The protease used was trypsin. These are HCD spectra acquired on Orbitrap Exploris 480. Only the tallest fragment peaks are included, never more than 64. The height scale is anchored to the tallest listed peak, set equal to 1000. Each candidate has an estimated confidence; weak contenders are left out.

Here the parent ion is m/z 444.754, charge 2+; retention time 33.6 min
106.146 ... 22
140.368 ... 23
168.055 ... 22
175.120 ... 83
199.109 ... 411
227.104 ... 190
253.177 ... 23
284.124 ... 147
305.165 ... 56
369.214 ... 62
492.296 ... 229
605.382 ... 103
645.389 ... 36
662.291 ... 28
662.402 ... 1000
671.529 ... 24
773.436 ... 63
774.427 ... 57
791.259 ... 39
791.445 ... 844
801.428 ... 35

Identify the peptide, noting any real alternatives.
PEGLGLFR
P(correct): 99%

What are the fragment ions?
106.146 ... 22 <n/a>
140.368 ... 23 <n/a>
168.055 ... 22 <n/a>
175.120 ... 83 <y1>
199.109 ... 411 <a2>
227.104 ... 190 <b2>
253.177 ... 23 <n/a>
284.124 ... 147 <b3>
305.165 ... 56 <y2-NH3>
369.214 ... 62 <n/a>
492.296 ... 229 <y4>
605.382 ... 103 <y5>
645.389 ... 36 <n/a>
662.291 ... 28 <n/a>
662.402 ... 1000 <y6>
671.529 ... 24 <n/a>
773.436 ... 63 <y7-H2O>
774.427 ... 57 <n/a>
791.259 ... 39 <n/a>
791.445 ... 844 <y7>
801.428 ... 35 <n/a>

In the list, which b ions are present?
b2 and b3.